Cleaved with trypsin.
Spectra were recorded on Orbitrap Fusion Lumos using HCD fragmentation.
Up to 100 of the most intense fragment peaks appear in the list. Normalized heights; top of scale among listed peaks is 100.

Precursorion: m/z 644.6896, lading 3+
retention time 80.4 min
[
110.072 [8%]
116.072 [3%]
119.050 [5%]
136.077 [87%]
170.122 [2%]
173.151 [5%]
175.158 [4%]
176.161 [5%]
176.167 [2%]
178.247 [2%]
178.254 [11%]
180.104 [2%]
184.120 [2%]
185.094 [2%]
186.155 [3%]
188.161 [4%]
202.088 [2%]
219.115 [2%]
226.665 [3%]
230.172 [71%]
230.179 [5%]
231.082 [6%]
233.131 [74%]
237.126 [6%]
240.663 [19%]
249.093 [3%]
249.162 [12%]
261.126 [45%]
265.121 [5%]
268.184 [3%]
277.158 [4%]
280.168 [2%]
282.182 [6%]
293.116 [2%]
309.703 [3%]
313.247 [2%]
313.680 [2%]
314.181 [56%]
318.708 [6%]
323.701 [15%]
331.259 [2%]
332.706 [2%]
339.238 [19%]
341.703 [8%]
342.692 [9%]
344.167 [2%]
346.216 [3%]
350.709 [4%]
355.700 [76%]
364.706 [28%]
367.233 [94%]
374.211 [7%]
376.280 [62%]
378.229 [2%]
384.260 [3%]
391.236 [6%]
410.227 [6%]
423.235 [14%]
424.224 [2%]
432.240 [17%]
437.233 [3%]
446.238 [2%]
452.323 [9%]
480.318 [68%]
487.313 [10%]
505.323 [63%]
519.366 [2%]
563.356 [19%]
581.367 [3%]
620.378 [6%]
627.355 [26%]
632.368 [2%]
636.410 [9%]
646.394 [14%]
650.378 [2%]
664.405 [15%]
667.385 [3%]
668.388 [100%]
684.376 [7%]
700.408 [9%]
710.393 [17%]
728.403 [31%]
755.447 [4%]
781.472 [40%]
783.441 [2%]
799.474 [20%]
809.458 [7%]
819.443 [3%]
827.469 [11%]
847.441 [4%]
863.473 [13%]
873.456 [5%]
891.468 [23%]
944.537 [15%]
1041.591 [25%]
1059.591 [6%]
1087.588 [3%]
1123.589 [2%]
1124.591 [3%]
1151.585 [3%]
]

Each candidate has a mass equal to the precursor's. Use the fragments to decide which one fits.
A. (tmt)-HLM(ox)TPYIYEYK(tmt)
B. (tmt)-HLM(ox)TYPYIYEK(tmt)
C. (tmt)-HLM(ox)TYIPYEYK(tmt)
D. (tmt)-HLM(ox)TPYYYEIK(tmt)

The answer is B.

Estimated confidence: 99%
What each peak is: y3 668.39, b1 367.23, imm. Y 136.08, b4-H2O++ 355.70, YP-CO internal 233.13, tag ion 230.17, b2 480.32, y2 505.32, y1 376.28, b3++ 314.18, YP internal 261.13, y4 781.47, b4 728.40, b4++ 364.71, b3 627.36, y6 1041.59, b5 891.47, b3-CH4SO 563.36, a1 339.24, b2++ 240.66, b4-H2O 710.39, b4-CH4SO 664.41, y5 944.54, a5 863.47, YI-CO internal 249.16, b5-CH4SO 827.47, y2-H2O 487.31, a4 700.41, a2 452.32, imm. H 110.07, PYI internal 374.21, TY-CO internal 237.13, M(ox)T-H2O internal 231.08, b5-H2O 873.46, TY internal 265.12, YI internal 277.16, b5-H2O++ 437.23, b7-CH4SO 1087.59, M(ox)T internal 249.09, b7 1151.59, a7 13C 1124.59, b1++ 184.12, YE internal 293.12, y3-H2O 650.38, a7 1123.59, b5++ 446.24